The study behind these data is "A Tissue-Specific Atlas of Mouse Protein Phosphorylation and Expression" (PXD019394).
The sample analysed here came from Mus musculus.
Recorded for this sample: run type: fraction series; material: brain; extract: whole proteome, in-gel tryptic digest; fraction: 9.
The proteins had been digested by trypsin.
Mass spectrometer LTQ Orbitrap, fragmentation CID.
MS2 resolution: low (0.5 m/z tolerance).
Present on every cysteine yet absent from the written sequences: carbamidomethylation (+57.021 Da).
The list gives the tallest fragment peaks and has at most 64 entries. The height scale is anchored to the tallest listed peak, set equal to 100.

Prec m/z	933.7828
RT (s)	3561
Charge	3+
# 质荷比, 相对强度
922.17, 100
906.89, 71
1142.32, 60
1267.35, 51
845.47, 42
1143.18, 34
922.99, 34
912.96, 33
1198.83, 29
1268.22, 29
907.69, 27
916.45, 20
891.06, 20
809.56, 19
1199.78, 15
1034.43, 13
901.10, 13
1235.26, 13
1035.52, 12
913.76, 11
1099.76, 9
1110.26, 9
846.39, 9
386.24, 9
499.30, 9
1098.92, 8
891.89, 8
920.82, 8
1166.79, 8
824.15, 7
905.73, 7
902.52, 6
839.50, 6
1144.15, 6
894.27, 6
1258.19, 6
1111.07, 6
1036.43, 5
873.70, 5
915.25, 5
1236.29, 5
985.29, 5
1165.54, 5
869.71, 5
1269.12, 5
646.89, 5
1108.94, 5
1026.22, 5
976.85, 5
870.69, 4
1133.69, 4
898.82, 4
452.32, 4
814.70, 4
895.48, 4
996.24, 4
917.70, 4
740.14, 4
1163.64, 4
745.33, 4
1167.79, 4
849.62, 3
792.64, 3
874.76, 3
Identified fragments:
y(4) 452.32
y(19) 2+ 1098.92
y(20) 2+ 1142.32
y(21) 2+ 1198.83
y(22) 2+ 1267.35
y(22) 3+ 845.47
y(23) 3+ 891.06
b(3)-H2O 386.24
b(4)-H2O 499.30
y(9) or y(18) 2+ 1034.43
Putative peptide: EHHLSEVQNM[+15.9949]ASEEKLEQVLSSMK
Confidence: 60%
Other possibilities: EHHLSEVQNMASEEKLEQVLSSM[+15.9949]K [30%]
The site of the modification is ambiguous.
Neutral mass: 2798.327 Da